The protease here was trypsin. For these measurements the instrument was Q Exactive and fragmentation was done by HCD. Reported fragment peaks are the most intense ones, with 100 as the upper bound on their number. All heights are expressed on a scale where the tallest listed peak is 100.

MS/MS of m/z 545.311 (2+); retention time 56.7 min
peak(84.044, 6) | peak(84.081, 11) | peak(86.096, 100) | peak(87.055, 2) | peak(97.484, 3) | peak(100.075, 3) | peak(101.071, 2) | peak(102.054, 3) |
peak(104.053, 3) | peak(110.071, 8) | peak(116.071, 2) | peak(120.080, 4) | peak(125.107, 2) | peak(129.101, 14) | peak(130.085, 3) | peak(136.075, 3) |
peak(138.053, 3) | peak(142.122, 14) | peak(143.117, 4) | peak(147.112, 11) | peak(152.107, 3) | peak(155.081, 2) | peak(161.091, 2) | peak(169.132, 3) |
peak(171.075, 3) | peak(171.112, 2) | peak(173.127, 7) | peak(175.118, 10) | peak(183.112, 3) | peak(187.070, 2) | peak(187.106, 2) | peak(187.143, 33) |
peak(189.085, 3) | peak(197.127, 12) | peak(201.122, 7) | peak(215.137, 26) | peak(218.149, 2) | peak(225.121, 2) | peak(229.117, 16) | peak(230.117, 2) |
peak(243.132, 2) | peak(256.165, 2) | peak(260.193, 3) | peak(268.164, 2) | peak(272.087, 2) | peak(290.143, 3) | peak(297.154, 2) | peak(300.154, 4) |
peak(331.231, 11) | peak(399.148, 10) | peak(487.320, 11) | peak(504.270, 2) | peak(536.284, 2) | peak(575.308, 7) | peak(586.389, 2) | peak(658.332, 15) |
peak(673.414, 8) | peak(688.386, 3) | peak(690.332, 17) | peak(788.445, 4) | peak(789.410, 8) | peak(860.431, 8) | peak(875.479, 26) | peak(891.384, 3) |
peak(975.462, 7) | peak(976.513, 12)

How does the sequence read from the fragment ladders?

In neutral form, the 2+ precursor at m/z 545.311 has a mass of 1088.607 Da.

In the y series, reading runs from the C-terminus and begins at water plus a proton (19.018):
y1 147.112: +128.094 = K
y2 218.149: +71.037 = A
y3 331.231: +113.082 = L/I
y ion 487.320: +156.089 = a gap consistent with R, or G + V
y ion 586.389: +99.069 = V
y ion 673.414: +87.025 = S
y ion 788.445: +115.031 = D
y ion 875.479: +87.034 = S
From the last y ion to the intact peptide (MH+): 214.14 = a gap consistent with L/I + T

Combined: (214.14 Da)SDSV(156.089 Da)LAK. These steps give only the mass of each gap. I and L are not distinguished.

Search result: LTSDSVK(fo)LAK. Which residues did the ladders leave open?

214.14 = LT (calculated 214.132)
156.089 = K(fo) (calculated 156.090)
Calculated mass 1088.608 Da; observed 1088.607 Da.

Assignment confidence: fairly high, 90%
Annotation: immonium K-NH3 (84.081) | immonium L/I (86.096) | y1-H2O (129.101) | y1-NH3 (130.085) | y1 (147.112) | int TS-CO (161.091) | int TS-H2O (171.075) | int SV (187.106) | a2 (187.143) | int TS (189.085) | b2-H2O (197.127) | y2-NH3 (201.122) | b2 (215.137) | y2 (218.149) | int VK(fo) (256.165) | y3 (331.231) | y4 (487.320) | y5 (586.389) | y6 (673.414) | y7 (788.445) | y8 (875.479)